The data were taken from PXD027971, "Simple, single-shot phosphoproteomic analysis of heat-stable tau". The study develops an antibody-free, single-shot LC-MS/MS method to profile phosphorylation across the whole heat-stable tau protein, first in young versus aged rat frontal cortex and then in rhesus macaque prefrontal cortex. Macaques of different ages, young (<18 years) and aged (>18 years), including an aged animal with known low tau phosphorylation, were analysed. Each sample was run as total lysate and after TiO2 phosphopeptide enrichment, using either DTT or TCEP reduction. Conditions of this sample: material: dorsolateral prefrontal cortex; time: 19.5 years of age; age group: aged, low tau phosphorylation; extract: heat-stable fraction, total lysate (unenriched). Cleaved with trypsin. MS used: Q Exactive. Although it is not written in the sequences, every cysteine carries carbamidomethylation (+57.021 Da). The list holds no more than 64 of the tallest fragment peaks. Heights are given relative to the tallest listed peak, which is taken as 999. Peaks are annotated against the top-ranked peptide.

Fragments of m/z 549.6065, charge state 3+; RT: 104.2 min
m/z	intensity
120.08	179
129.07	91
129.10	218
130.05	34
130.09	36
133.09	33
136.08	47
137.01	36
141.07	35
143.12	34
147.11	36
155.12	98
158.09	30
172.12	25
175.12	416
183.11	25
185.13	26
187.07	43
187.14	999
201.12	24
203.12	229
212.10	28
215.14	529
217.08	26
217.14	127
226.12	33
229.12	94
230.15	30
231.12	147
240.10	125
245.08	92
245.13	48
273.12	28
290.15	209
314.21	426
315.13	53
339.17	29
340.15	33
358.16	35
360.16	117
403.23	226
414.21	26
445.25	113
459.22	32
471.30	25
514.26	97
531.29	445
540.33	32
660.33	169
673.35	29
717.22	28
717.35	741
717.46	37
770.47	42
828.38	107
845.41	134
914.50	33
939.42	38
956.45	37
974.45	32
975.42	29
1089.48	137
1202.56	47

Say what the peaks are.
175.12 y1 +R
290.15 y2 +D
403.23 y3 +L
531.29 y4 +Q
660.33 y5 +E
717.35 y6 +G
845.41 y7 +Q
974.45 y8 +E
1089.48 y9 +D
1202.56 y10 +L
215.14 b2 +TL
314.21 b3 +V
445.25 b4 +M
673.35 b6 +LD
158.09 y1-NH3
273.12 y2-NH3
514.26 y4-NH3
828.38 y7-NH3
414.21 y7-H2O^2
956.45 y8-H2O
540.33 b5-H2O
187.14 a2
187.07 int GE
201.12 int LD-CO
203.12 int VM-CO
217.08 int DE-CO
217.14 int ML-CO
229.12 int LD
231.12 int VM
245.08 int DE
245.13 int ML
315.13 int EQG
340.15 int LDE-H2O
358.16 int LDE
360.16 int MLD

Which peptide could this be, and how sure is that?
TLVMLDEQGEQLDR, probability 0.99

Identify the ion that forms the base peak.
m/z 187.14 represents a2, namely the first 2 residues (TL), charge 1+, minus CO.

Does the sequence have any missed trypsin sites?
No.

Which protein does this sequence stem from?
Multifunctional fusion protein (SNAP25, I2CXZ2, Macaca mulatta), residues 46 to 59 (other genes whose proteins hold it: 1).

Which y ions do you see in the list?
y1, y2, y3, y4, y5, y6, y7, y8, y9 and y10.